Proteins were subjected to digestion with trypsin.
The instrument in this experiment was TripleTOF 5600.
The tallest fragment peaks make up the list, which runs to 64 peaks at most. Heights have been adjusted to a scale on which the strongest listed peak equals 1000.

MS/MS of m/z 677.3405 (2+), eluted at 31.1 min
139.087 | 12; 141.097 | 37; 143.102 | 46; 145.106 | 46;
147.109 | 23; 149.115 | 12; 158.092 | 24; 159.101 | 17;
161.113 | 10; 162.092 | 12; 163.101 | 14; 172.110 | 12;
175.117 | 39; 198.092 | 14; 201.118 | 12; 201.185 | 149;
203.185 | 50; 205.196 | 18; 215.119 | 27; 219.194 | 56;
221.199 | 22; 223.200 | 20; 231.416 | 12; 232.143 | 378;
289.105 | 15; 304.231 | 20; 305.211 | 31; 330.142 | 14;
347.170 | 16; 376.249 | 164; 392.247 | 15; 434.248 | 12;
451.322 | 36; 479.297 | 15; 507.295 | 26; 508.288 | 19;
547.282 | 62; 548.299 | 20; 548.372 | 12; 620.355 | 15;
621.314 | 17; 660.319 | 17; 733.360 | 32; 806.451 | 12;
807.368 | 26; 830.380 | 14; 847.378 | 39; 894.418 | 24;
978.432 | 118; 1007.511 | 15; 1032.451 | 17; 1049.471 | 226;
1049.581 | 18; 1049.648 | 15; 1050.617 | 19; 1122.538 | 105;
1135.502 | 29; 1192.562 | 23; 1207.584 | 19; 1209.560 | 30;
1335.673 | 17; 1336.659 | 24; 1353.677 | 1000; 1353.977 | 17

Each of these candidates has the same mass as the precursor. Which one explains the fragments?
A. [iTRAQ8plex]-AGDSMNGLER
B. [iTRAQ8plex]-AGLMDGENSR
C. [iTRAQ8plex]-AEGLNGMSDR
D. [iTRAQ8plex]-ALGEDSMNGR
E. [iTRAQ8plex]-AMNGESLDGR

The answer is E.

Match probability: 0.99
Ion assignments:
prec+	1353.677
y2+	232.143
b1+	376.249
y9+	978.432
b8+	1122.538
y5+	547.282
y8+	847.378
y1+	175.117
y7+	733.360
cleaved tag	305.211
b2+	507.295
y1-NH3+	158.092
b6+	894.418
y3+	347.170
a2+	479.297
b7+	1007.511
y3-NH3+	330.142
y8-NH3+	830.380